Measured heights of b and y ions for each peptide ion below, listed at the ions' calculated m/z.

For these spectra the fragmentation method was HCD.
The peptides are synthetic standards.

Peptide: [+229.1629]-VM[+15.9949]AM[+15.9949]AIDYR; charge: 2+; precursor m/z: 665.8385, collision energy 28
175.1190[3] (y1)
329.2386[4] (b1)
338.1823[100] (y2)
993.4946[11] (b7)

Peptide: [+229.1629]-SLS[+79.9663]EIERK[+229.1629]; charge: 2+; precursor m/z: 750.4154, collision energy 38
317.2022[71] (b1)
376.2757[100] (y1)
387.7554[8] (y4^2+)
430.2863[33] (b2)
452.2767[6] (y5^2+)
532.3768[31] (y2)
661.4194[8] (y3)
774.5035[18] (y4)
903.5461[8] (y5)

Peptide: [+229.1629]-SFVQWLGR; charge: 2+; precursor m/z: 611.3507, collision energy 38
175.1190[100] (y1)
232.1404[27] (y2)
317.2022[46] (b1)
345.2245[16] (y3)
464.2707[42] (b2)
531.3038[15] (y4)
563.3391[51] (b3)
659.3624[12] (y5)
691.3976[95] (b4)
758.4308[10] (y6)
877.4769[27] (b5)
905.4992[14] (y7)
990.5610[8] (b6)
1047.5825[10] (b7)

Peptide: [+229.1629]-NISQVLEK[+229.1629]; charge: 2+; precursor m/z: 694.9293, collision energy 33
344.2131[100] (b1)
376.2757[87] (y1)
457.2972[76] (b2)
505.3183[42] (y2)
544.3292[32] (b3)
618.4024[58] (y3)
672.3878[45] (b4)
717.4708[30] (y4)
771.4562[40] (b5)
845.5294[14] (y5)
884.5403[19] (b6)
932.5614[49] (y6)
1013.5829[22] (b7)
1045.6455[16] (y7)

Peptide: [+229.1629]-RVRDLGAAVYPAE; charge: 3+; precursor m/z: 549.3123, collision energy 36
148.0604[19] (y1)
219.0975[12] (y2)
316.1503[40] (y3)
321.2241[2] (b3^2+)
378.7375[10] (b4^2+)
386.2713[1] (b1)
435.2796[1] (b5^2+)
479.2137[3] (y4)
499.3088[7] (b7^2+)
534.8274[62] (b8^2+)
584.3616[100] (b9^2+)
665.8933[69] (b10^2+)
714.4197[5] (b11^2+)
749.9382[5] (b12^2+)
756.4678[1] (b4)
1068.6476[1] (b8)
1167.7159[1] (b9)

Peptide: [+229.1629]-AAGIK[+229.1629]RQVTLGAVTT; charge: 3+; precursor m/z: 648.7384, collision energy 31
120.0655[18] (y1)
221.1132[50] (y2)
542.3500[76] (b4)
641.9216[3] (b8^2+)
692.4454[6] (b9^2+)
748.9875[9] (b10^2+)
777.4982[24] (b11^2+)
813.0168[100] (b12^2+)
862.5510[59] (b13^2+)
913.0748[9] (b14^2+)

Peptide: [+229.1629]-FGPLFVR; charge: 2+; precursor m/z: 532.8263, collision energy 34
175.1190[100] (y1)
274.1874[6] (y2)
377.2386[16] (b1)
421.2558[2] (y3)
434.2601[17] (b2)
531.3129[1] (b3)
534.3398[1] (y4)
631.3926[4] (y5)
644.3969[25] (b4)
688.4141[11] (y6)
791.4653[24] (b5)
890.5338[10] (b6)

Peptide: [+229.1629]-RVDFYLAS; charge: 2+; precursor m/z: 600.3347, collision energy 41
106.0499[20] (y1)
177.0870[20] (y2)
374.2212[60] (b4^2+)
386.2713[16] (b1)
455.7528[80] (b5^2+)
485.3397[4] (b2)
512.2949[24] (b6^2+)
600.3667[100] (b3)
747.4351[60] (b4)
910.4984[44] (b5)
1023.5825[4] (b6)

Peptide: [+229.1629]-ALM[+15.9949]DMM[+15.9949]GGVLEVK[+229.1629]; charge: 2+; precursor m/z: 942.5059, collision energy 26
301.2073[24] (b1)
376.2757[100] (y1)
414.2914[26] (b2)
475.3441[43] (y2)
561.3268[11] (b3)
604.3867[21] (y3)
676.3537[49] (b4)
717.4708[22] (y4)
807.3942[8] (b5)
816.5392[5] (y5)
873.5607[8] (y6)
930.5822[22] (y7)
954.4296[9] (b6)
1068.4725[5] (b8)
1167.5410[10] (b9)
1208.6581[32] (y9)
1280.6250[7] (b10)
1323.6849[9] (y10)
1409.6676[14] (b11)
1508.7361[20] (b12)
1583.8044[5] (y12)

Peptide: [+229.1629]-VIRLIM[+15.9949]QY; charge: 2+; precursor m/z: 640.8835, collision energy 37
182.0812[52] (y1)
310.1397[24] (y2)
329.2386[100] (b1)
356.2576[28] (b4^2+)
412.7996[52] (b5^2+)
442.3227[60] (b2)
457.1751[16] (y3)
486.3173[20] (b6^2+)
550.3466[12] (b7^2+)
598.4238[24] (b3)
711.5079[20] (b4)
824.5919[36] (b5)
952.5284[12] (y7)

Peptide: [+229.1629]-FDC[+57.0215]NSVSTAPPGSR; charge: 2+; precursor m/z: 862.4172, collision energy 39
175.1190[45] (y1)
262.1510[6] (y2)
319.1725[5] (y3)
377.2386[33] (b1)
416.2252[22] (y4)
492.2656[87] (b2)
513.2780[100] (y5)
584.3151[25] (y6)
652.2962[13] (b3)
685.3628[10] (y7)
766.3391[19] (b4)
772.3948[22] (y8)
853.3712[41] (b5)
871.4632[10] (y9)
952.4396[17] (b6)
958.4952[10] (y10)
1039.4716[14] (b7)
1072.5382[7] (y11)
1140.5193[13] (b8)
1211.5564[12] (b9)
1232.5688[26] (y12)
1347.5957[9] (y13)

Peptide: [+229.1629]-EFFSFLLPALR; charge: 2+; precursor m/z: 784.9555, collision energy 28
175.1190[100] (y1)
288.2030[5] (y2)
359.2128[94] (b1)
456.2929[62] (y4)
506.2812[50] (b2)
569.3770[20] (y5)
653.3496[36] (b3)
682.4610[17] (y6)
740.3817[23] (b4)
829.5294[19] (y7)
887.4501[26] (b5)
916.5615[37] (y8)
1000.5341[47] (b6)
1063.6299[24] (y9)
1113.6182[69] (b7)
1210.6982[36] (y10)
1281.7081[6] (b9)
1394.7921[12] (b10)

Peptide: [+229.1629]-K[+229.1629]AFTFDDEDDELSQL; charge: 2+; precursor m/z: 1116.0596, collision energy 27
260.1605[15] (y2)
347.1925[10] (y3)
460.2766[3] (y4)
587.4281[14] (b1)
642.3555[21] (b7^2+)
658.4652[4] (b2)
706.8768[6] (b8^2+)
764.3902[37] (b9^2+)
805.5336[7] (b3)
821.9037[56] (b10^2+)
886.4250[100] (b11^2+)
906.5813[3] (b4)
942.9670[99] (b12^2+)
986.4830[87] (b13^2+)
1050.5123[82] (b14^2+)
1053.6498[4] (b5)
1168.6766[13] (b6)
1283.7036[7] (b7)
1412.7462[4] (b8)

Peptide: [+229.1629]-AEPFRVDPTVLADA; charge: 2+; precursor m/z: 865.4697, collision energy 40
205.0819[8] (y2)
301.2073[23] (b1)
430.2499[37] (b2)
522.7874[100] (b7^2+)
527.3027[4] (b3)
621.8376[9] (b9^2+)
671.3718[9] (b10^2+)
674.3711[10] (b4)
727.9139[6] (b11^2+)
820.9459[5] (b13^2+)
1044.5675[15] (b7)